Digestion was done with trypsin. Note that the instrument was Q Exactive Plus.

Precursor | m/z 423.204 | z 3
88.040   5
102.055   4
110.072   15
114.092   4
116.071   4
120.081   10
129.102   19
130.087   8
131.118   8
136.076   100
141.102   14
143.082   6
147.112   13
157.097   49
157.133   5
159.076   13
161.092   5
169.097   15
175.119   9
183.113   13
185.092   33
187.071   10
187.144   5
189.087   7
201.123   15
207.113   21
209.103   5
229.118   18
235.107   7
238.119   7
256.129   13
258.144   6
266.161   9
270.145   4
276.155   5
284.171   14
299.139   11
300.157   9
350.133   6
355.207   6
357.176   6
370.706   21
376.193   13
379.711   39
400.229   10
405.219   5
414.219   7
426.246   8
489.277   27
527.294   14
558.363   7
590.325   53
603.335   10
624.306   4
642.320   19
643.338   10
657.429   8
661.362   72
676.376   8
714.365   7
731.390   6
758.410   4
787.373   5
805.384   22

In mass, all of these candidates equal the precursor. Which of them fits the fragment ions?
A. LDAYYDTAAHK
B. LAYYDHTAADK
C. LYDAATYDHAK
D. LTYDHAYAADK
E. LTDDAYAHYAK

Candidate A.

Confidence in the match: 0.99
Matched peaks:
- 88.04: immonium D
- 110.07: immonium H
- 129.10: y1-18
- 130.09: y1-17
- 136.08: immonium Y
- 147.11: y1
- 201.12: a2
- 229.12: b2
- 266.16: y2-18
- 284.17: y2
- 300.16: b3
- 350.13: int(DAY)
- 355.21: y3
- 426.25: y4
- 527.29: y5
- 624.31: y6-18
- 642.32: y6
- 787.37: y7-18
- 805.38: y7